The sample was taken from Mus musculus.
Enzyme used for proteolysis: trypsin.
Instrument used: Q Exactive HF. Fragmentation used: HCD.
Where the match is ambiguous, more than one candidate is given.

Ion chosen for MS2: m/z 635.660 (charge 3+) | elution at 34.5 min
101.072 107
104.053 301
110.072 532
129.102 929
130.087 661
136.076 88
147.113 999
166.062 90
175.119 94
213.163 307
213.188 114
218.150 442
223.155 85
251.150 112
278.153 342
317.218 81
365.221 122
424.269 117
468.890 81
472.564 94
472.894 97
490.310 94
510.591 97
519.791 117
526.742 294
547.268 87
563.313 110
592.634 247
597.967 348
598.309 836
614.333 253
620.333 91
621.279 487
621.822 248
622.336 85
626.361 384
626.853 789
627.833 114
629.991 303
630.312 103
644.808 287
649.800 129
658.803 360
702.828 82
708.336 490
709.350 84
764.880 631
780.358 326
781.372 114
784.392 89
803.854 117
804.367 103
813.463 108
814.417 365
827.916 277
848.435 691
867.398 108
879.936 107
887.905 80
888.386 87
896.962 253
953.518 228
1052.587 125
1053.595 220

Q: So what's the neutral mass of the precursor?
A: 1903.958 Da [(m/z − 1.00728) × 3].

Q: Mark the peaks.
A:
imm(Q)	101.072
imm(M)	104.053
imm(H)	110.072
y(1)-H2O	129.102
y(1)-NH3	130.087
y(1)	147.113
a(2)	223.155
b(2)	251.150
y(2)	278.153
y(4)	490.310
y(9)++	519.791
y(10)++	563.313
y(15)+++	597.967
prec-NH3+++	629.991
b(11)-H2O++	649.800
b(11)++	658.803
b(12)++	708.336
b(13)++	764.880
b(6)	780.358
y(7)	813.463
b(14)++	814.417
y(14)++	827.916
b(7)	867.398
b(15)++	879.936

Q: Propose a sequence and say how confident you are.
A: IHEREDSPQSHVLVMK - almost certain, 99%